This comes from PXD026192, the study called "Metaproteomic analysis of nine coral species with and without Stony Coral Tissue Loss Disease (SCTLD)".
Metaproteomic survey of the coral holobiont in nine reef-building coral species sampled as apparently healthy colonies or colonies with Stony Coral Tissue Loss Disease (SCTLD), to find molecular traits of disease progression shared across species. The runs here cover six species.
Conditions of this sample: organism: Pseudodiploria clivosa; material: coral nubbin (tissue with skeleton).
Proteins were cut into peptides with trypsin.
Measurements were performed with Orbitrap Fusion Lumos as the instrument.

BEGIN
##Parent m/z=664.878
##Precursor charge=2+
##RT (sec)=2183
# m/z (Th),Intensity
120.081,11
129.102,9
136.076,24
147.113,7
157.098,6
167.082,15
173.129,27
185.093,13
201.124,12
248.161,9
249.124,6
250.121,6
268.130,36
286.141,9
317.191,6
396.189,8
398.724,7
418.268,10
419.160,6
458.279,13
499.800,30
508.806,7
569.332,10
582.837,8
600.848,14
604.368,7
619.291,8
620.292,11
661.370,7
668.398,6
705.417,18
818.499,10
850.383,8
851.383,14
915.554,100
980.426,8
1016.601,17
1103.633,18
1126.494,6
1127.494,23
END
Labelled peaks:
mz,ion
147.113,y1
248.161,y2
418.268,y4
604.368,y6
705.417,y7
818.499,y8
915.554,y9
458.279,y9++
1016.601,y10
508.806,y10++
1103.633,y11
600.848,y12++
129.102,y1-H2O
499.800,y10-H2O++
396.189,b5-H2O
157.098,int PS-CO
167.082,int PS-H2O
173.129,int VT-CO
185.093,int PS
201.124,int VT
268.130,int PST-H2O
286.141,int PST
569.332,int PLTSVA
Suggested sequence: GAPSTPLTSVAVTK 0.99
Chemical formula: C58H101N15O20
Theoretical neutral mass: 1327.7347 Da
Share of listed intensity explained: 71%
Cleavages seen: 10 of 13
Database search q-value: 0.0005
Measured neutral mass: 1327.741 Da